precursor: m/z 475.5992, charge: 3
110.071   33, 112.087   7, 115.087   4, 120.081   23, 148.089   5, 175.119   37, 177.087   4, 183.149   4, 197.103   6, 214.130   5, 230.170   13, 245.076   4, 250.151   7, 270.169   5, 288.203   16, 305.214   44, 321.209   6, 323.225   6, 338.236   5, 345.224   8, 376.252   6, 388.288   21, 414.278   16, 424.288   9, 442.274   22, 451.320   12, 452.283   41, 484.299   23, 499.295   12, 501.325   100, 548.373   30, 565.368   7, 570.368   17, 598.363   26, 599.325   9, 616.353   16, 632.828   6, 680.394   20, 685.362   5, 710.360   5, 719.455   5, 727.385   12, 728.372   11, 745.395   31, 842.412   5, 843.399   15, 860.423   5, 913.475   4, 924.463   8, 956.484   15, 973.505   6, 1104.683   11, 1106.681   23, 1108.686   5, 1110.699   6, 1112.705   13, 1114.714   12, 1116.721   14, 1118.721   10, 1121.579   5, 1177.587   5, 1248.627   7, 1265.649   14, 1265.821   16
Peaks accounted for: 112.087 [R-NH3 immonium] | 120.081 [F immonium] | 175.119 [y1] | 214.130 [GR internal] | 245.076 [DE internal] | 288.203 [y2] | 305.214 [cleaved tag] | 424.288 [a1] | 452.283 [b1] | 484.299 [y4-NH3] | 501.325 [y4] | 565.368 [b2] | 599.325 [y5-NH3] | 616.353 [y5] | 680.394 [b3] | 727.385 [y6-H2O] | 728.372 [y6-NH3] | 745.395 [y6] | 842.412 [y7-H2O] | 843.399 [y7-NH3] | 860.423 [y7] | 924.463 [b5] | 956.484 [y8-NH3] | 973.505 [y8]
Suggested sequence: [TMTpro]-FLDEDGRLR, 99%
Theoretical neutral mass: 1423.7744 Da
Error: +0.9 ppm
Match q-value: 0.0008
Measured neutral mass: 1423.776 Da

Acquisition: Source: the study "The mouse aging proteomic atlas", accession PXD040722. This one is from Mus musculus. Conditions of this sample: strain: C57BL/6J; genotype: wild type; mixed in run: ages 6, 15, 24 and 30 months. Proteins were proteolysed with trypsin. Spectrometer: Orbitrap Fusion Lumos.